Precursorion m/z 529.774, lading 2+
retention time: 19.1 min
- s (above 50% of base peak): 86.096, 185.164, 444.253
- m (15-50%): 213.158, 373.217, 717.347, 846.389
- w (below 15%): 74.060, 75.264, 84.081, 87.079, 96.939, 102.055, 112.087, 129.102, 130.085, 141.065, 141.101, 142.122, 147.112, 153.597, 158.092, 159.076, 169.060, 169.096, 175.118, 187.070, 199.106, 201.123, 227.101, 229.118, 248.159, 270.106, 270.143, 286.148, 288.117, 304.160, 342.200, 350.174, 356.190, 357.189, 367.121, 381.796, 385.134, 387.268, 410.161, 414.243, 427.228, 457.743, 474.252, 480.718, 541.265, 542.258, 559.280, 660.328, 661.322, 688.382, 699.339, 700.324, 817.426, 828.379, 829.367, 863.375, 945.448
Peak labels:
- y1 +R, 175.118
- y3 +PT, 373.217
- y4 +A, 444.253
- y5 +N[Deamidated], 559.280
- y6 +T, 660.328
- y7 +G, 717.347
- y8 +E, 846.389
- b2 +LV, 213.158
- b3 +E, 342.200
- y1-NH3, 158.092
- y3-NH3, 356.190
- y4-NH3, 427.228
- y5-H2O, 541.265
- y5-NH3, 542.258
- y7-H2O, 699.339
- y7-NH3, 700.324
- y7-H2O(2+), 350.174
- y8-H2O, 828.379
- y8-NH3, 829.367
- a2, 185.164
- int GT-H2O, 141.065
- int AP-CO, 141.101
- int GT, 159.076
- int EG-H2O, 169.060
- int AP, 169.096
- int EG, 187.070
- int PT, 199.106
- int VE-CO, 201.123
- int VE, 229.118
- int EGT-H2O, 270.106
- int APT, 270.143
- int EGT, 288.117
- Imm-T, 74.060
- Imm-L/I, 86.096
- Imm-E, 102.055
- Imm-R-NH3, 112.087
Match: LVEGTN[Deamidated]APTR
Estimated confidence: near certain, 99%
Also possible: none in contention
Chemical formula: C44H75N13O17
Calculated mass: 1057.5404 Da
Organism: Nitrospira moscoviensis

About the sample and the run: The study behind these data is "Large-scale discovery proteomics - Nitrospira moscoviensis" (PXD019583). The sample analysed here came from Nitrospira moscoviensis. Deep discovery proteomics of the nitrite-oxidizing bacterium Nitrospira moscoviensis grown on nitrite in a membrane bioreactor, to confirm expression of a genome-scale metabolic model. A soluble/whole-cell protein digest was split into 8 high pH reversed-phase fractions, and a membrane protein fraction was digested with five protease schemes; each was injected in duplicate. Recorded for this sample: run type: fraction series; strain: M-1; genome: NZ_CP011801.1; material: cells; medium: NOB mineral salts medium with nitrite; setting: membrane bioreactor, steady state; extract: soluble protein fraction, high pH reversed-phase fractionated; fraction: high pH fraction 1. The digesting enzyme was trypsin. Which instrument? Q Exactive.